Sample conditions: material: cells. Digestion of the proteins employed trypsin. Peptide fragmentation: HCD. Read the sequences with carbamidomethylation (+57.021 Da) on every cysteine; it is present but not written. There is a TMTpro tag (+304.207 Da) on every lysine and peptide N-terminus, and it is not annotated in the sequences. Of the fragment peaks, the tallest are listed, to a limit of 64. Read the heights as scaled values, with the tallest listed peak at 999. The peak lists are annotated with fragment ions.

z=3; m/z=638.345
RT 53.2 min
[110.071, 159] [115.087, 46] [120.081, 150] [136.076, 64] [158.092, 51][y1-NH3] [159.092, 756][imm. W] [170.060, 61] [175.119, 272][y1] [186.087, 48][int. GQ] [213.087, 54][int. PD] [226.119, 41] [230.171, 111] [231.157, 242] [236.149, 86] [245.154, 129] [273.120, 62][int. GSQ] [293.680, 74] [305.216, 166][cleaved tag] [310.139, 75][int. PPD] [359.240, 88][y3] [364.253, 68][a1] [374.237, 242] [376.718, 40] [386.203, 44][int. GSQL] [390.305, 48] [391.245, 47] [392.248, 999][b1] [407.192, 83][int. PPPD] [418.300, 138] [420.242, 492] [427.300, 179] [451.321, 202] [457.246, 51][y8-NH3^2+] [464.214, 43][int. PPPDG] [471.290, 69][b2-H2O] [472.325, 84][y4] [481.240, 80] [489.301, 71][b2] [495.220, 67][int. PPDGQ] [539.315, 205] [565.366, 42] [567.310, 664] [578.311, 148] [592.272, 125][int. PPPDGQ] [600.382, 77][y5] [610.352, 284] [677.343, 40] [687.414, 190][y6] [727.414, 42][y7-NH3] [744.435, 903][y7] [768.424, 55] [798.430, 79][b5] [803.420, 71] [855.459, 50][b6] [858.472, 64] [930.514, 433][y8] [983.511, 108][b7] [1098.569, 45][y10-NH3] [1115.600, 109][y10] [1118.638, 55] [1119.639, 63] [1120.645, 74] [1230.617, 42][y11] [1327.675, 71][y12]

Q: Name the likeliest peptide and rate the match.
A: SPPPDGQWGSQLLAR [firm]

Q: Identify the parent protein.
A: Sorting nexin-21 (SNX21, Q969T3), residues 99 to 113.

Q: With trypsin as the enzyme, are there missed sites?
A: Missed cleavages: none.

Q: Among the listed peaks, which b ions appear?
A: b1, b2, b5, b6 and b7.